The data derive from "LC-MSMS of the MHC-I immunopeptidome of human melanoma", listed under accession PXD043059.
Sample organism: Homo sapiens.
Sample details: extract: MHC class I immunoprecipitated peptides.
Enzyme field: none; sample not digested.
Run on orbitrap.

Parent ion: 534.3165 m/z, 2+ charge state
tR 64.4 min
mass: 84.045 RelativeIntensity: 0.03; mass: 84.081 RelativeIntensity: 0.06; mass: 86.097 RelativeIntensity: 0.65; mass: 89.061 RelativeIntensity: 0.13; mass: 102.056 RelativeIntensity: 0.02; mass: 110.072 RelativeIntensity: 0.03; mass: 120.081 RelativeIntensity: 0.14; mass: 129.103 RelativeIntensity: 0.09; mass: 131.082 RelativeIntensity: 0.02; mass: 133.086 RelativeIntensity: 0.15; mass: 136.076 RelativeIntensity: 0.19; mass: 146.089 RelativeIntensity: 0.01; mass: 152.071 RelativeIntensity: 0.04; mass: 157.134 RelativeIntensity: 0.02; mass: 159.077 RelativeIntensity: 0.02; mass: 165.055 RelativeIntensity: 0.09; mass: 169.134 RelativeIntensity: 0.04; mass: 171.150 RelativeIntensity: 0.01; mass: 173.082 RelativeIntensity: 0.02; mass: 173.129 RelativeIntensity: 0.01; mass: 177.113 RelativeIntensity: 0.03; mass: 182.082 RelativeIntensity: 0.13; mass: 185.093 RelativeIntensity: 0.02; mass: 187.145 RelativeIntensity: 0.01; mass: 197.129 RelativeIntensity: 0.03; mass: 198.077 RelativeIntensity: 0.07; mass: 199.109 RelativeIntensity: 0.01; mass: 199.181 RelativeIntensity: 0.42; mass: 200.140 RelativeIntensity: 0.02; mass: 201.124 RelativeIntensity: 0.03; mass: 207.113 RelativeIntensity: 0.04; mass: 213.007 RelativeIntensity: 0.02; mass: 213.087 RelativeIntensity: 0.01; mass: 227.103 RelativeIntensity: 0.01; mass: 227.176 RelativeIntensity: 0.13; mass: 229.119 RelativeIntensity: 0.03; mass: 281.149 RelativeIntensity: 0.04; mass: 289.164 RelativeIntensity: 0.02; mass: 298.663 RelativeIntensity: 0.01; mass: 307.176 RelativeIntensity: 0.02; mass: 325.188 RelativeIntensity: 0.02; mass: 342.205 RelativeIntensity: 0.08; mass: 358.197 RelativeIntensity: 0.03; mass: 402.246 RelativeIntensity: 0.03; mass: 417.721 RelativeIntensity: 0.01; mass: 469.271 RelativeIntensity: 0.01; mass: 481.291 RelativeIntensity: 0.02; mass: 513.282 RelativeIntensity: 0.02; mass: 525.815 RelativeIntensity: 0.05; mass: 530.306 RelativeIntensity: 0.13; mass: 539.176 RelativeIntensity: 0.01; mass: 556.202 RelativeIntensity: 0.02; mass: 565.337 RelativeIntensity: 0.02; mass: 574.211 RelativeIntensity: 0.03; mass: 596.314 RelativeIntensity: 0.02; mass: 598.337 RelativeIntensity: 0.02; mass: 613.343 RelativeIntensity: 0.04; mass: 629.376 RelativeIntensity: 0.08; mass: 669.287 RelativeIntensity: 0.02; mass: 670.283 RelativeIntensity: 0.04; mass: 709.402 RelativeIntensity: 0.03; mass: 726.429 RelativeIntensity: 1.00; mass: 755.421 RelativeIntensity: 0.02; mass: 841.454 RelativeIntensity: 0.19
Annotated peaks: y(3) +RNL = 402.246 | y(4) +Q = 530.306 | y(5) +V = 629.376 | y(6) +P = 726.429 | y(7) +D = 841.454 | b(2) +LL = 227.176 | b(3) +D = 342.205 | y(2)-NH3 = 229.119 | y(4)-NH3 = 513.282 | y(6)-NH3 = 709.402 | a(2) = 199.181 | internal PV-CO = 169.134 | internal DP-CO = 185.093 | internal PV = 197.129 | internal DP = 213.087 | internal PVQ = 325.188 | internal PVQR = 481.291 | immonium Q-NH3 = 84.045 | immonium L/I = 86.097
Peptide call: LLDPVQRNL
Confidence in the match: 0.99
Modifications: none
Calculated mass: 1066.6135 Da
Precursor mass error: +4.6 ppm
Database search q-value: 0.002
Order taken from the database: R7-L9